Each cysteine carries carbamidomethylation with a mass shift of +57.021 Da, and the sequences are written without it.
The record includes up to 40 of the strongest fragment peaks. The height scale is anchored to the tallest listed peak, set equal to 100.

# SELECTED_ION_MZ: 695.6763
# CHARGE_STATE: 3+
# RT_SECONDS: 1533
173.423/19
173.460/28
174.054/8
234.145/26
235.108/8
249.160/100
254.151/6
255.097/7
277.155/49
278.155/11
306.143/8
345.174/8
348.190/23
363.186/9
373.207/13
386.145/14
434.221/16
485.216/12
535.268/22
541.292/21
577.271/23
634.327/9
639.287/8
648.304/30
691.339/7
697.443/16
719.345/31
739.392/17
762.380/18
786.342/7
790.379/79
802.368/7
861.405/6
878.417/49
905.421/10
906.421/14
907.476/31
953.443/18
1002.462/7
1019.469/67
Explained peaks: 234.145 is y2 | 363.186 is y3 | 434.221 is y4 | 648.304 is y6 | 719.345 is y7 | 905.421 is y8 | 1019.469 is y9 | 277.155 is b2 | 348.190 is b3 | 345.174 is y3-H2O | 1002.462 is y9-NH3 | 249.160 is a2 | 306.143 is int YAA
Candidates: {"LYAAAGAEYRNWAVN(+0.98)AESK": 0.85, "something unlisted": 0.15}
Theoretical neutral mass: 2083.9963 Da
Precursor mass error: +5.2 ppm
Species: Fusobacterium nucleatum
Precursor neutral mass: 2084.007 Da
Residues whose order the peaks leave open: L1-Y2, A4-R10, V14-N15, S18-K19

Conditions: Sample: Fusobacterium nucleatum subsp. nucleatum ATCC 23726. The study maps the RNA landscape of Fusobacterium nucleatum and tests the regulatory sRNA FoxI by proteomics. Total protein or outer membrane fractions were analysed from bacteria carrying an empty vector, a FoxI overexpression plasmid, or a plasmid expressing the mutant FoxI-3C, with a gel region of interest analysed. Proteins alkylated, acetone precipitated and trypsin digested; peptides desalted and analysed by nano LC-MS/MS on an Orbitrap Fusion with PicoView ion source. Sample conditions: strain: ATCC 23726. Digestion of the proteins employed trypsin. Fragment spectra were generated by HCD and measured on Orbitrap Fusion.